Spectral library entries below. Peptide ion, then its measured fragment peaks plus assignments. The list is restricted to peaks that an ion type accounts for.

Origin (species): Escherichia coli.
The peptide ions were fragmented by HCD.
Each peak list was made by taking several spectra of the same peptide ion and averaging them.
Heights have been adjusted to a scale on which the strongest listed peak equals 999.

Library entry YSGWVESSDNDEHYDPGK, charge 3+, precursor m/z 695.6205
147.113/104 "y1", 155.081/20 "internal-PG"
159.092/288 "W immonium", 186.124/31 "y2-18"
201.123/80 "internal-VE-28", 204.134/136 "y2"
216.113/114 "internal-GW-28", 223.108/244 "a2"
229.118/77 "internal-VE", 233.092/56 "b2-18"
244.109/229 "internal-GW", 251.103/118 "b2"
258.161/48 "internal-WV-28", 283.176/40 "y3-18"
286.155/21 "internal-WV", 290.114/127 "b3-18"
301.187/999 "y3", 308.124/50 "b3"
331.140/134 "internal-SGW", 343.177/44 "internal-GWV"
416.157/49 "internal-HYD", 416.214/65 "y4"
430.210/42 "internal-SGWV", 466.209/167 "a4"
494.203/62 "b4", 565.278/27 "a5"
579.278/52 "y5", 593.273/27 "b5"
638.757/28 "y11^2+", 682.273/76 "y12^2+"
716.336/55 "y6", 737.789/48 "y13-18^2+"
746.795/79 "y13^2+", 796.329/80 "y14^2+"
845.379/35 "y7", 917.881/21 "y16^2+"
960.407/25 "y8", 1074.450/37 "y9"
1189.483/40 "y10", 1276.513/59 "y11"
1346.507/17 "y12-17", 1363.541/105 "y12"
1474.574/21 "y13-18", 1492.583/64 "y13"
1591.652/18 "y14"
Estimated probability: 0.99

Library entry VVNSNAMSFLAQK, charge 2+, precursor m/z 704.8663
101.072/76 "Q immonium", 104.054/126 "M immonium"
120.081/333 "F immonium", 129.103/331 "y1-18"
130.087/97 "y1-17", 147.113/218 "y1"
157.134/54 "internal-LA-28", 171.150/999 "a2"
185.129/59 "internal-LA", 186.088/161 "internal-NA"
199.145/462 "b2", 200.104/48 "internal-AQ"
214.119/94 "internal-VN", 257.162/75 "y2-18"
258.146/122 "y2-17", 273.121/42 "internal-SNA"
275.172/113 "y2", 283.142/45 "internal-VNS-18"
301.153/35 "internal-VNS", 313.188/155 "b3"
316.127/58 "internal-NSN", 346.210/250 "y3"
387.164/91 "internal-NSNA", 419.231/41 "internal-SFLA"
459.294/152 "y4", 585.303/51 "b6"
606.366/110 "y5", 693.395/292 "y6"
824.436/281 "y7", 895.473/227 "y8"
1009.516/165 "y9", 1096.548/177 "y10"
1193.567/101 "y11-17", 1210.591/306 "y11"
Estimated probability: 0.99

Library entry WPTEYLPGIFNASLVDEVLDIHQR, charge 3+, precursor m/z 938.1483
199.108/48 "internal-PT", 201.124/126 "internal-SL"
211.144/44 "internal-LP", 245.077/57 "internal-DE"
262.119/235 "internal-FN", 303.178/162 "y2"
310.140/45 "internal-PTE-18", 328.151/70 "internal-PTE"
394.161/55 "internal-TEY", 440.237/359 "y3"
491.215/130 "internal-PTEY", 514.232/59 "b4"
529.276/176 "internal-PGIFN", 553.321/509 "y4"
668.348/411 "y5", 677.294/79 "b5"
762.384/140 "a6", 781.433/537 "y6"
790.377/457 "b6", 880.502/298 "y7"
944.452/234 "b8", 991.529/66 "y8-18"
1003.524/112 "y18-17^2+", 1009.543/350 "y8"
1012.036/374 "y18^2+", 1029.541/92 "a9"
1057.536/614 "b9", 1068.573/104 "y19^2+"
1124.571/999 "y9", 1204.604/212 "b10"
1223.639/723 "y10", 1336.724/243 "y11"
1423.754/315 "y12", 1458.707/167 "b13-18"
1494.786/127 "y13", 1608.828/98 "y14"
Estimated probability: 0.95

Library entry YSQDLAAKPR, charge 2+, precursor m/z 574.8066
101.071/314 "Q immonium", 112.087/39 "R-17 immonium"
136.076/999 "Y immonium", 158.092/49 "y1-17"
175.119/242 "y1", 198.088/43 "internal-SQ-18"
200.140/64 "internal-AK", 201.124/62 "internal-DL-28"
216.098/139 "internal-SQ", 223.108/337 "a2"
229.118/62 "internal-DL", 233.092/48 "b2-18"
244.093/167 "internal-QD", 251.103/147 "b2"
255.145/90 "y2-17", 271.674/44 "y5^2+"
272.172/414 "y2", 300.156/64 "internal-DLA"
328.217/74 "y6^2+", 331.125/225 "internal-SQD"
357.177/89 "internal-QDL", 361.151/90 "b3-18"
379.162/30 "b3", 385.730/49 "y7^2+"
400.268/203 "y3", 440.754/174 "y8-18^2+"
441.248/227 "y8-17^2+", 444.210/39 "internal-SQDL"
449.759/108 "y8^2+", 471.304/458 "y4"
484.268/35 "y9-18^2+", 484.764/38 "y9-17^2+"
493.275/252 "y9^2+", 494.189/147 "b4"
525.315/45 "y5-17", 542.342/818 "y5"
565.801/36 "p-18^2+", 566.299/44 "p-17^2+"
638.399/31 "y6-17", 655.425/527 "y6"
770.453/660 "y7", 881.485/105 "y8-17"
898.511/295 "y8", 968.521/58 "y9-17"
985.544/243 "y9"
Estimated probability: 0.99

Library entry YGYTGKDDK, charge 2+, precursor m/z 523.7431
84.081/83 "K-17 immonium", 129.102/168 "y1-18"
130.086/64 "y1-17", 136.076/999 "Y immonium"
147.113/114 "y1", 186.124/44 "internal-GK"
193.097/107 "a2", 221.092/148 "b2"
237.123/22 "internal-YT-28", 244.129/16 "y2-18"
245.113/14 "y2-17", 262.140/201 "y2"
265.118/23 "internal-YT", 287.171/25 "internal-TGK"
301.150/13 "internal-GKD", 332.169/18 "y6^2+"
377.167/50 "y3", 384.153/25 "b3"
402.198/37 "internal-TGKD", 404.695/13 "y7-18^2+"
413.701/61 "y7^2+", 416.179/22 "internal-GKDD"
433.206/22 "y8-18^2+", 442.211/71 "y8^2+"
505.262/21 "y4", 515.232/26 "p-17^2+"
544.273/18 "y5-18", 562.283/135 "y5"
645.320/28 "y6-18", 663.331/229 "y6"
767.334/24 "b7-18", 785.346/55 "b7"
808.381/18 "y7-18", 826.394/103 "y7"
865.404/29 "y8-18", 883.415/222 "y8"
900.369/18 "b8"
Estimated probability: 0.99